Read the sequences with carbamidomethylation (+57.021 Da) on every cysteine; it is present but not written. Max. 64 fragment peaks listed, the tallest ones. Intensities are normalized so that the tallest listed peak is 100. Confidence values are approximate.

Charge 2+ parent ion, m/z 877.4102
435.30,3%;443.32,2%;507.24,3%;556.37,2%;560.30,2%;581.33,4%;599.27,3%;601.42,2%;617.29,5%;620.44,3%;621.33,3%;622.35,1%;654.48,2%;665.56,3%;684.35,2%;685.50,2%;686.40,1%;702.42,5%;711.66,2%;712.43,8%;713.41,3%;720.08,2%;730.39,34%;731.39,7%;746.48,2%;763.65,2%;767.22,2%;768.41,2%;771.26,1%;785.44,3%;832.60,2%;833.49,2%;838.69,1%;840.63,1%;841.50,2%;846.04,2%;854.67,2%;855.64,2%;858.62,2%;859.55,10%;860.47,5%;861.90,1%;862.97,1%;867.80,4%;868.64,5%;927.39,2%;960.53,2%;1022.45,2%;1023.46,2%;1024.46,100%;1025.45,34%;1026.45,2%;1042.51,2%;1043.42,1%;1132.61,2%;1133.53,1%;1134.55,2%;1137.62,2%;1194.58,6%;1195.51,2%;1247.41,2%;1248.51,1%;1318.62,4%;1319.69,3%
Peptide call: ALEDMGIPCFLGGM(+15.99)AR (firm, 99%)
Chemical formula: C74H120N20O23S3 | Error: +3.5 ppm | Bond coverage: 6 of 15 | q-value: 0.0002 | Measured neutral mass: 1752.806 Da | Stretches of unproven order: A1-L2, E3-M5, P8-F10, G12-R16
Peaks accounted for:
507.24  y5
560.30  b5
599.27  b6-H2O
617.29  b6
620.44  y6
702.42  a7
712.43  b7-H2O
713.41  b7-H2O isotope
730.39  b7
731.39  b7 isotope
785.44  y14++
868.64  parent-H2O++
1024.46  y9
1025.45  y9 isotope
1137.62  y10
1194.58  y11
1195.51  y11 isotope

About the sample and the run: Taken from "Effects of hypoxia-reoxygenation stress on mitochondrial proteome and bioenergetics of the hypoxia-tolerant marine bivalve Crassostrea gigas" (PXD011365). Derived from Magallana gigas. Conditions of this sample: material: gill mitochondria; extract: phosphoprotein-enriched mitochondrial proteins. Protease: trypsin. Fragmentation type: CID. Fragment tolerance: 0.5 m/z.